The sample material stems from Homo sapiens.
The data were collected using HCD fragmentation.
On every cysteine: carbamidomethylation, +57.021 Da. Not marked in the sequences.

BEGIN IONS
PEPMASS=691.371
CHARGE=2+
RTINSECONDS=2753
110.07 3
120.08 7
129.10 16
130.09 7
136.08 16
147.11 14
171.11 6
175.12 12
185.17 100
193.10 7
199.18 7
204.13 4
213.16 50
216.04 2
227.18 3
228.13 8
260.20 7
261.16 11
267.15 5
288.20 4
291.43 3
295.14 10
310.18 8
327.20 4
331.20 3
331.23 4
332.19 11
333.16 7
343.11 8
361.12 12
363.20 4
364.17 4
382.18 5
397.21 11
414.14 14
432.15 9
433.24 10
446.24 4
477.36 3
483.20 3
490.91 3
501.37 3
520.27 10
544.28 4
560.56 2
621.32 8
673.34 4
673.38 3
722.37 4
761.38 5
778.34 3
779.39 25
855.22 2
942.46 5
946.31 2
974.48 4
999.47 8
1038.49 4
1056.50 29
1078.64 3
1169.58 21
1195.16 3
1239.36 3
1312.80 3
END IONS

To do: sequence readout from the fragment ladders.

Precursor: m/z 691.371; charge: 2+; neutral mass: 1380.727 Da.

Start at 19.018 (water plus a proton) and follow the y series from the C-terminus:
y1 147.11: +128.09 = K
y2 204.13: +57.02 = G
y3 261.16: +57.03 = G
y4 332.19: +71.03 = A
y5 433.24: +101.05 = T
y6 520.27: +87.03 = S
y7 621.32: +101.05 = T
y8 722.37: +101.05 = T
y9 779.39: +57.02 = G
y10 942.46: +163.07 = Y
y11 999.47: +57.01 = G
y12 1056.50: +57.03 = G
y13 1169.58: +113.08 = L/I
From the last y ion to the whole peptide (MH+): 212.15 = maybe L/I + V; order not shown

That gives [gap 212.15]LGGYGTTSTAGGK; these steps do not settle the rest. L is written for L/I.

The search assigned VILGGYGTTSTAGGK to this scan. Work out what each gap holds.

Gap 212.15 -> VI (212.152)
Calculated mass 1380.725 Da; observed 1380.727 Da.

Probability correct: 0.99
Fragment matches:
- 129.10: y(1)-H2O
- 130.09: y(1)-NH3
- 136.08: Y immonium
- 147.11: y(1)
- 171.11: internal-LG
- 185.17: a(2)
- 199.18: internal-IL-CO
- 204.13: y(2)
- 213.16: b(2)
- 227.18: internal-IL
- 228.13: internal-LGG
- 261.16: y(3)
- 332.19: y(4)
- 433.24: y(5)
- 520.27: y(6)
- 621.32: y(7)
- 722.37: y(8)
- 761.38: y(9)-H2O
- 779.39: y(9)
- 942.46: y(10)
- 999.47: y(11)
- 1038.49: y(12)-H2O
- 1056.50: y(12)
- 1169.58: y(13)